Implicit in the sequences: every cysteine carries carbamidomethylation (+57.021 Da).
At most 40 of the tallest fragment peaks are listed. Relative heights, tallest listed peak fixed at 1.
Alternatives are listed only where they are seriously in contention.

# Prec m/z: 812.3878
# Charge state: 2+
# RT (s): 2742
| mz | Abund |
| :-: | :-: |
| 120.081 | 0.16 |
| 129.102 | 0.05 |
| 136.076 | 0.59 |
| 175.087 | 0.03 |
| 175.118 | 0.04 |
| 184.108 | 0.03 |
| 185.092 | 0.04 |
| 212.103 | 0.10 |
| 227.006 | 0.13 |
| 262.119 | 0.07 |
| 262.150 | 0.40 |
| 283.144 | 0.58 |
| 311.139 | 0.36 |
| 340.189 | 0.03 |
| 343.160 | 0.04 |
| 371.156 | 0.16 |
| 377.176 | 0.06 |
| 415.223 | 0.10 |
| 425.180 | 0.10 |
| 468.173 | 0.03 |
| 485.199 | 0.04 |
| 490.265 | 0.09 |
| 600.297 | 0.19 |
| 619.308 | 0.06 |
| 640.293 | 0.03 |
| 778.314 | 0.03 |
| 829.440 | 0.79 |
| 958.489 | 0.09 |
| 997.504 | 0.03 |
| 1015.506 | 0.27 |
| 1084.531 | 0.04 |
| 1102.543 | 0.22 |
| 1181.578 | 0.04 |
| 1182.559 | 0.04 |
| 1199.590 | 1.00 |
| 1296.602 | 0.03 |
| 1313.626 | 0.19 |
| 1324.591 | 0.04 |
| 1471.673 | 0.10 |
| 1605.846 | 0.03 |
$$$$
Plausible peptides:
- YFNPSGEPLELDSR, probability 99%
Calculated mass: 1622.7577 Da
Error: +2.1 ppm
Bond coverage: 11 of 13
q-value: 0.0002
From protein: Cyclin-Q (CCNQ, Q8N1B3)
Neutral mass: 1622.761 Da
Stretches of unproven order: Y1-F2, P8-L9
Annotated peaks:
120.081,F immonium
136.076,Y immonium
175.118,y1
184.108,internal-NP-CO
185.092,internal-PS
212.103,internal-NP
262.119,internal-FN
262.150,y2
283.144,a2
311.139,b2
340.189,internal-EPL
371.156,internal-PSGE
377.176,y3
415.223,y7 2+
425.180,b3
490.265,y4
600.297,y11 2+
619.308,y5
778.314,b7-NH3
829.440,y7
958.489,y8
997.504,y9-H2O
1015.506,y9
1084.531,y10-H2O
1102.543,y10
1181.578,y11-H2O
1182.559,y11-NH3
1199.590,y11
1296.602,y12-NH3
1313.626,y12

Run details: The sample was sourced from Homo sapiens. Digest: trypsin. MS/MS on Orbitrap Exploris 480, fragmentation by HCD.